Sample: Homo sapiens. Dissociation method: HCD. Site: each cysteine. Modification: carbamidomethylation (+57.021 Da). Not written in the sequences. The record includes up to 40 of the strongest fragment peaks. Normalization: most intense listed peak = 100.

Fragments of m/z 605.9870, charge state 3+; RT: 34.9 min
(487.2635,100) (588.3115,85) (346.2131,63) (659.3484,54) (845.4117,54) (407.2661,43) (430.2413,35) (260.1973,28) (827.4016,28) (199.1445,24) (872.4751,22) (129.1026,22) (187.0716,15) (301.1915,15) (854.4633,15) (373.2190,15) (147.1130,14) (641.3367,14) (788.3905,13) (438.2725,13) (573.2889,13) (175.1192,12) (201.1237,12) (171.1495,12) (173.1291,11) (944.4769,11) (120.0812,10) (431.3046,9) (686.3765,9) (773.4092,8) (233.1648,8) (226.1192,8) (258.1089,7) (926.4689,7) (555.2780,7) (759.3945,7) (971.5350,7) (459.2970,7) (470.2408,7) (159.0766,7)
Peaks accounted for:
175.1192: y_1
373.2190: y_3
430.2413: y_4
487.2635: y_5
588.3115: y_6
659.3484: y_7
788.3905: y_8
845.4117: y_9
944.4769: y_10
201.1237: b_2
573.2889: b_5
686.3765: b_6
773.4092: b_7
872.4751: b_8
971.5350: b_9
470.2408: y_5-NH3
641.3367: y_7-H2O
827.4016: y_9-H2O
926.4689: y_10-H2O
555.2780: b_5-H2O
854.4633: b_8-H2O
173.1291: a_2
159.0766: internal TG
171.1495: internal VV-CO
187.0716: internal GE
199.1445: internal VV
258.1089: internal GEA
Possible sequences:
  ISEDKLSVVGEATGGPTR (99%)
Modified residues: none | Monoisotopic mass: 1814.9374 Da | Mass error: +1.0 ppm | From protein: Endothelial zinc finger protein induced by tumor necrosis factor alpha (ZNF71, Q9NQZ8) | Order not shown by the fragments: I1-S2, E3-K5, P16-T17